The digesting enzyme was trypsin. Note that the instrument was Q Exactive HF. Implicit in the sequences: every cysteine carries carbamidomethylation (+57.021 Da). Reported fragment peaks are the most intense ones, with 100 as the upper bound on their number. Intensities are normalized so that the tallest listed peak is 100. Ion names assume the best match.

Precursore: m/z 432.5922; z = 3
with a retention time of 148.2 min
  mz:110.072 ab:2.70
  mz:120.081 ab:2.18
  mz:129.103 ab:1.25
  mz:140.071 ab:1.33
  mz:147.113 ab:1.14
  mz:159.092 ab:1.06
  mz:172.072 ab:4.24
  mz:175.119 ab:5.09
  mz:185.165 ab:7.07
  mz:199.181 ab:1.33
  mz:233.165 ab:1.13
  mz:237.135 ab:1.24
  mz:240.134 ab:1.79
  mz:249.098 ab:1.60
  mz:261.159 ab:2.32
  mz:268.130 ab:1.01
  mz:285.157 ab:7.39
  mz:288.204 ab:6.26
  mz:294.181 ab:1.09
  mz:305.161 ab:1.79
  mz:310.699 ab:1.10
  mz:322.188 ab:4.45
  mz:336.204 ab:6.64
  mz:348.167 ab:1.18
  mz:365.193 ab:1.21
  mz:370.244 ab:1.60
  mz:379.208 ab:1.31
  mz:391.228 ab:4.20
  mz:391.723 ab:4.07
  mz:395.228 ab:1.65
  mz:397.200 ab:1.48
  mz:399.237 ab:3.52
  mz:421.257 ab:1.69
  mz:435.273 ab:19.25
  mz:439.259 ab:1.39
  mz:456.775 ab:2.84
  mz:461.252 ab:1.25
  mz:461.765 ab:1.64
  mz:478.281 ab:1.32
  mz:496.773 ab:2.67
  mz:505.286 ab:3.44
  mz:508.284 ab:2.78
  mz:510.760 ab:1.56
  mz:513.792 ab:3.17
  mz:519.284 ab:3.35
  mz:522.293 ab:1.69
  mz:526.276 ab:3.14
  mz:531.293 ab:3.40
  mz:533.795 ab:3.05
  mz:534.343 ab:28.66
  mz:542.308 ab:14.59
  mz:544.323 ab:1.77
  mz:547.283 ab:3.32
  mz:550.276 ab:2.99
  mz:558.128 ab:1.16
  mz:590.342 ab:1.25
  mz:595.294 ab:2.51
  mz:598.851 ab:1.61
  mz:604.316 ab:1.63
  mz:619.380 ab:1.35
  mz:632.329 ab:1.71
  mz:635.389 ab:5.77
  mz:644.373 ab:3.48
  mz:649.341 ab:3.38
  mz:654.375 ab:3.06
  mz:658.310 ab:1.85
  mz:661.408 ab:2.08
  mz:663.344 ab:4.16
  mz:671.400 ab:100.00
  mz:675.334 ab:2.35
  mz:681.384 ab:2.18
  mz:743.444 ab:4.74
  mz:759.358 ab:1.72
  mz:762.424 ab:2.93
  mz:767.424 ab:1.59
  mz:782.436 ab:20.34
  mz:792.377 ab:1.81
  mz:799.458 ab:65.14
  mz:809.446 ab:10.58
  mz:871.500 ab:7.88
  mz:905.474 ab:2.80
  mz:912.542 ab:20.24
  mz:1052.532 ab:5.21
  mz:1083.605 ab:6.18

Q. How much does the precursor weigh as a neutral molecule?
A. That works out to 1294.755 Da: (m/z − 1.00728) × 3.

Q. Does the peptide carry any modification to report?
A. Negative.

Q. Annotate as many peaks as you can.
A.
  110.072 imm(H)
  120.081 imm(F)
  172.072 internal GN
  175.119 y1
  185.165 a2
  233.165 internal LF-CO
  237.135 internal HV
  261.159 internal LF
  285.157 internal LGN
  305.161 y2-NH3
  322.188 y2
  336.204 y5^2
  365.193 internal QHV
  379.208 internal LQH
  391.723 y6-NH3^2
  435.273 y3
  456.775 y7^2
  478.281 internal LQHV
  505.286 y8-NH3^2
  513.792 y8^2
  533.795 y9-NH3^2
  534.343 y4
  542.308 y9^2
  590.342 y10-NH3^2
  598.851 y10^2
  654.375 y5-NH3
  671.400 y5
  762.424 b7
  782.436 y6-NH3
  799.458 y6
  912.542 y7
  1083.605 y9

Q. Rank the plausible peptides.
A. VLGNLQHVLFR
How sure: almost certain
Lower-ranked matches: n/a

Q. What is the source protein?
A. cGMP-dependent protein kinase (PKG, Q8MMZ7, Toxoplasma gondii), residues 405 to 415 (not unique: other genes encoding it, 1).

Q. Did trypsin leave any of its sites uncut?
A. No.

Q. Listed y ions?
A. y1, y2, y3, y4, y5, y6, y7, y8, y9 and y10.